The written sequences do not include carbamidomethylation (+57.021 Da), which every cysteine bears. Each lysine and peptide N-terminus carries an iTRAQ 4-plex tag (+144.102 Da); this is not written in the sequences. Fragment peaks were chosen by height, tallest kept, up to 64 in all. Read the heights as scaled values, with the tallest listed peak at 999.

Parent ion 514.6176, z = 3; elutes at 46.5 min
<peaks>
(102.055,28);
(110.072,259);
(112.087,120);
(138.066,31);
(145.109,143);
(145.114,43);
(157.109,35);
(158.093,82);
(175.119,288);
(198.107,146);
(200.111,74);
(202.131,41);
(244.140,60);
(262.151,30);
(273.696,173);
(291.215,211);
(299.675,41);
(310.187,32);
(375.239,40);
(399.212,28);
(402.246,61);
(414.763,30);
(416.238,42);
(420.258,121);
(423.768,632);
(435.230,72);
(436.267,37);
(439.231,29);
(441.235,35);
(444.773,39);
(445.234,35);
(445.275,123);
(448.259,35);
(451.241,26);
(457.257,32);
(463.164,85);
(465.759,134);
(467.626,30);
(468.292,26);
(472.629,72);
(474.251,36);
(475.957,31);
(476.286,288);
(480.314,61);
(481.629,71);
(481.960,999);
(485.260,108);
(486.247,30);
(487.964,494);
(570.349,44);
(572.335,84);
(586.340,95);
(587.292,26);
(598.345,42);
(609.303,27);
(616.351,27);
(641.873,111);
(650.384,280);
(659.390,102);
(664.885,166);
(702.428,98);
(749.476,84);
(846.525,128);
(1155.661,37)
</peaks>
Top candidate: RDS(ph)LPGKEK
How sure: 0.99
Other candidates: none
Mods: phosphorylation on S3 | Calculated monoisotopic mass: 1540.8340 Da | Precursor mass error: -1.9 ppm | Share of listed intensity explained: 44% | Precursor neutral mass: 1540.831 Da
Fragment matches:
<peaks>
(102.055,28) <immonium E>;
(110.072,259) <?>;
(112.087,120) <immonium R-NH3>;
(138.066,31) <?>;
(145.109,143) <intact tag>;
(145.114,43) <?>;
(157.109,35) <?>;
(158.093,82) <?>;
(175.119,288) <?>;
(198.107,146) <?>;
(200.111,74) <b2-NH3++>;
(202.131,41) <?>;
(244.140,60) <?>;
(262.151,30) <?>;
(273.696,173) <?>;
(291.215,211) <y1>;
(299.675,41) <b4-H3PO4++>;
(310.187,32) <?>;
(375.239,40) <y4++>;
(399.212,28) <b2-NH3>;
(402.246,61) <y2-H2O>;
(414.763,30) <y5-H2O++>;
(416.238,42) <b2>;
(420.258,121) <y2>;
(423.768,632) <y5++>;
(435.230,72) <?>;
(436.267,37) <?>;
(439.231,29) <?>;
(441.235,35) <?>;
(444.773,39) <?>;
(445.234,35) <?>;
(445.275,123) <?>;
(448.259,35) <?>;
(451.241,26) <?>;
(457.257,32) <?>;
(463.164,85) <?>;
(465.759,134) <?>;
(467.626,30) <?>;
(468.292,26) <?>;
(472.629,72) <?>;
(474.251,36) <?>;
(475.957,31) <?>;
(476.286,288) <?>;
(480.314,61) <y6++>;
(481.629,71) <?>;
(481.960,999) <precursor-H3PO4+++>;
(485.260,108) <b3-H3PO4>;
(486.247,30) <?>;
(487.964,494) <?>;
(570.349,44) <?>;
(572.335,84) <y8-H3PO4++>;
(586.340,95) <?>;
(587.292,26) <?>;
(598.345,42) <b4-H3PO4>;
(609.303,27) <?>;
(616.351,27) <?>;
(641.873,111) <?>;
(650.384,280) <?>;
(659.390,102) <?>;
(664.885,166) <?>;
(702.428,98) <?>;
(749.476,84) <y4>;
(846.525,128) <y5>;
(1155.661,37) <?>
</peaks>

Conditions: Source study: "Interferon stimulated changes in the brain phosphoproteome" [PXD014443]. The sample derives from Mus musculus. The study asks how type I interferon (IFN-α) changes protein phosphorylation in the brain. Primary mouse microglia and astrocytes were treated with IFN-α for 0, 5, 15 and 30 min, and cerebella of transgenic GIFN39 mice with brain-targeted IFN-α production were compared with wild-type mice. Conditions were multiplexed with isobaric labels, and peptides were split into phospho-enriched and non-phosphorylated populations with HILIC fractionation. Sample conditions: material: primary astrocytes; extract: singly phosphorylated peptides; fraction: 2. Digestion: trypsin. Run on Q Exactive.